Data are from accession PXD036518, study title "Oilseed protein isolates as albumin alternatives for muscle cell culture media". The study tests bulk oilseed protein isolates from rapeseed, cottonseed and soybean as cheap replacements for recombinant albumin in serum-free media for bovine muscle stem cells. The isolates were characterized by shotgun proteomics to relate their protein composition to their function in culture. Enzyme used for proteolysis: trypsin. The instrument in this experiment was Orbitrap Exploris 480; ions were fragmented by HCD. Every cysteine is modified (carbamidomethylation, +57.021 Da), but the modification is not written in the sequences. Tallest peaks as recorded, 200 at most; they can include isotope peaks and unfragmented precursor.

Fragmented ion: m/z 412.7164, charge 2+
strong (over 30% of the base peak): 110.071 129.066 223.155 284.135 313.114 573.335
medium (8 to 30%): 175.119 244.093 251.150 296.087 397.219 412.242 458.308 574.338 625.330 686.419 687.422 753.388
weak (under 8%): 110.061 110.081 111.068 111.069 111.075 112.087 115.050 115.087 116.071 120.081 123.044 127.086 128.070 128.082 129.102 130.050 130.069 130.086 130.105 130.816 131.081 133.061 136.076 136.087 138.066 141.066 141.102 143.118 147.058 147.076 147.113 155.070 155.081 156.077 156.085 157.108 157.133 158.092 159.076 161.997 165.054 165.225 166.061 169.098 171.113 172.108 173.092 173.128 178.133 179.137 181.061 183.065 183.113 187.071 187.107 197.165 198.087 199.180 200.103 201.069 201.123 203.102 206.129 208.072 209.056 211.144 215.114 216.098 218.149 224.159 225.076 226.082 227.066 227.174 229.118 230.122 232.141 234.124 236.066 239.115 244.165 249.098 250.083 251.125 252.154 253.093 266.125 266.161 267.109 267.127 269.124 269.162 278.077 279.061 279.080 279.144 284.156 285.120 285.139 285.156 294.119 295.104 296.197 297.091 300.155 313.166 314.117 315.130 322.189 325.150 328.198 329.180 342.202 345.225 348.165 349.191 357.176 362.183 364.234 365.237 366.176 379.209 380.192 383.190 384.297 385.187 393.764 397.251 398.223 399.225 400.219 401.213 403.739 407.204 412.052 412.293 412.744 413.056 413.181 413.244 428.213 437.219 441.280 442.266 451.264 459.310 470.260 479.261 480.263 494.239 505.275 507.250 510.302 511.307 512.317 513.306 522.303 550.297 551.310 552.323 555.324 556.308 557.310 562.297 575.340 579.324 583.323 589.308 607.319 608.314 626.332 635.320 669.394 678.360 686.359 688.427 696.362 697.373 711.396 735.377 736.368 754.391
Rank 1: AGADILHQ
Certainty: 99%
Chemical formula: C35H57N11O12 | Theoretical neutral mass: 823.4188 Da | Error: -0.7 ppm | Share of listed intensity explained: 37% | Backbone bonds with an ion: 7 of 7 | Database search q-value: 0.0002 | Order not shown by the fragments: none
Peak annotations: 110.071: Imm-H; 129.066: b2; 130.050: y1-NH3; 130.069: b2 isotope; 147.076: y1; 172.108: a3; 200.103: b3; 244.093: internal GAD; 266.125: y2-H2O; 267.109: y2-NH3; 267.127: y2-H2O isotope; 284.135: y2; 285.139: y2 isotope; 300.155: internal ADI; 313.166: y5++; 315.130: b4; 342.202: internal DIL; 357.176: internal GADI; 364.234: internal ILH; 365.237: internal ILH isotope; 379.209: y3-H2O; 380.192: y3-NH3; 397.219: y3; 398.223: y3 isotope; 399.225: y3 2nd isotope; 400.219: a5; 428.213: b5; 479.261: internal DILH; 480.263: internal DILH isotope; 510.302: y4; 511.307: y4 isotope; 607.319: y5-H2O; 625.330: y5; 626.332: y5 isotope; 678.360: b7; 696.362: y6; 735.377: y7-H2O; 736.368: y7-NH3; 753.388: y7; 754.391: y7 isotope